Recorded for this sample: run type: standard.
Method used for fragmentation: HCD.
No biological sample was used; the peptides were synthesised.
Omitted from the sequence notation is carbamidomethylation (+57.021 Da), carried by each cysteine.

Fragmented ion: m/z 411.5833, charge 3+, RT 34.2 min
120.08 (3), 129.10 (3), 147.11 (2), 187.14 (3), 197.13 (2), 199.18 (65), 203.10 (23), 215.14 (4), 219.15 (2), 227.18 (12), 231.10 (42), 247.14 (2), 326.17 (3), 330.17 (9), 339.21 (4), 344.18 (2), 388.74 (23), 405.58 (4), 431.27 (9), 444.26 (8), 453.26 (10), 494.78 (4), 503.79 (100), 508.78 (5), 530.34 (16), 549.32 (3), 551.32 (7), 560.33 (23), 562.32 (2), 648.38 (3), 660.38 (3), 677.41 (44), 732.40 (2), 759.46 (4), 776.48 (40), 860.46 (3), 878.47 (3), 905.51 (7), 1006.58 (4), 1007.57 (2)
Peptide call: LITEVFVRQK
Conf.: firm, 99%
Mods: none; Chemical formula: C57H97N15O15; Intensity explained: 95%; Bonds covered: 8 of 9; Measured neutral mass: 1231.728 Da
Ions assigned: 120.08 = immonium F; 129.10 = y1-H2O; 147.11 = y1; 187.14 = internal IT-CO; 197.13 = internal IT-H2O; 199.18 = a2; 203.10 = internal TE-CO; 215.14 = internal IT; 219.15 = internal VF-CO; 227.18 = b2; 231.10 = internal TE; 247.14 = internal VF; 326.17 = internal ITE-H2O; 330.17 = internal TEV; 339.21 = y5++; 344.18 = internal ITE; 388.74 = y6++; 405.58 = prec-H2O+++; 431.27 = y3; 444.26 = y7-H2O++; 453.26 = y7++; 494.78 = y8-H2O++; 503.79 = y8++; 530.34 = y4; 551.32 = y9-H2O++; 560.33 = y9++; 660.38 = y5-NH3; 677.41 = y5; 759.46 = y6-NH3; 776.48 = y6; 905.51 = y7